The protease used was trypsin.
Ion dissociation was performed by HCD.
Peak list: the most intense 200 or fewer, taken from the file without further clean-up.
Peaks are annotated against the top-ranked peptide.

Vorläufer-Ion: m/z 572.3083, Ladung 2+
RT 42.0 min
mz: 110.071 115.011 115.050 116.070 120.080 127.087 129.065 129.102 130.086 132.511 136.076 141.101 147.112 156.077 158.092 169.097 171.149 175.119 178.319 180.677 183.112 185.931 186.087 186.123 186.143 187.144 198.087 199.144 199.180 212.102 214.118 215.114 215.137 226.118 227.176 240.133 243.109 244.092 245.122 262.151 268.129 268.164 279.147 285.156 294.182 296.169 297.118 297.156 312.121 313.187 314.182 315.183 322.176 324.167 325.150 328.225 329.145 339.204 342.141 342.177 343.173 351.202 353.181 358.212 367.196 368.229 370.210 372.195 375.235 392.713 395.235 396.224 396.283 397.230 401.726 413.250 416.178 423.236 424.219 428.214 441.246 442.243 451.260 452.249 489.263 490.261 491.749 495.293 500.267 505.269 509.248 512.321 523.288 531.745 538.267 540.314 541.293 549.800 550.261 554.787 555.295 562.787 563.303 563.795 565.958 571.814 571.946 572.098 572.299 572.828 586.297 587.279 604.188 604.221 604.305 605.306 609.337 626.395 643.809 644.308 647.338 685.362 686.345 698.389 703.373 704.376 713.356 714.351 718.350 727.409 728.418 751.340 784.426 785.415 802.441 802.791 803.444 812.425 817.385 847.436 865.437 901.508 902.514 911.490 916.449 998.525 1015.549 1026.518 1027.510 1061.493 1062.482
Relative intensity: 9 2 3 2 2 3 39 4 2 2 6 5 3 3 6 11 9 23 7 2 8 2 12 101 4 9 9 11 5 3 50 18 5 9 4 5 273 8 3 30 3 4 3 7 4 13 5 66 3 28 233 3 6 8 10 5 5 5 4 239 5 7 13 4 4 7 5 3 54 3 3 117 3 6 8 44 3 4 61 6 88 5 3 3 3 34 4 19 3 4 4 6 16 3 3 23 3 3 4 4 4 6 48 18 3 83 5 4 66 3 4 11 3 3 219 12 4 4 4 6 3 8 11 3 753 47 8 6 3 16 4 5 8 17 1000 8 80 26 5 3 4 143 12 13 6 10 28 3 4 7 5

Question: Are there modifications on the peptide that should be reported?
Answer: No modifications to list.

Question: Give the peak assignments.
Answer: y7 at 802.44, y6 at 703.37, b3 at 243.11, b4 at 342.18, a4 at 314.18, y5 at 604.31, y8 at 901.51, internal NV-CO at 186.12, b5 at 441.25, y7 M+1 at 803.44, b5-NH3 at 424.22, y3 at 375.24, internal NV at 214.12, precursor-H2O++ at 563.30, y6 M+1 at 704.38, a5 at 413.25, b2 at 129.07, y4 at 490.26, y2 at 262.15, internal NVV at 313.19, y9 at 1015.55, y1 at 175.12, b6 at 540.31, precursor-NH3++ at 563.80, a3 at 215.11, y7-NH3 at 785.42, b6-NH3 at 523.29, internal AN at 186.09, y5 M+1 at 605.31, y8 M+1 at 902.51, y6-NH3 at 686.35, internal VV at 199.14, y5-NH3 at 587.28, b4-NH3 at 325.15, y9-NH3 at 998.53, internal VV-CO at 171.15, y7-H2O at 784.43, y7++ at 401.73, b4-H2O at 324.17, y6-H2O at 685.36, internal ANV at 285.16, a6 at 512.32, internal VVND at 428.21, y1-NH3 at 158.09, internal VND at 329.15, y3-NH3 at 358.21, b5-H2O at 423.24, b9-NH3 at 865.44, y5-H2O at 586.30, a4 M+1 at 315.18, y2-NH3 at 245.12, y8++ at 451.26

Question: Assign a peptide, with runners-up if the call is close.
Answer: GANVVVNDLSR
Assignment confidence: confident, 99%

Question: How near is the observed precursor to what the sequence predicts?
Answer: That is an error of -2.0 ppm, since the calculated m/z is 572.3095.

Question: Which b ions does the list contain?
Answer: b2, b3, b4, b5 and b6.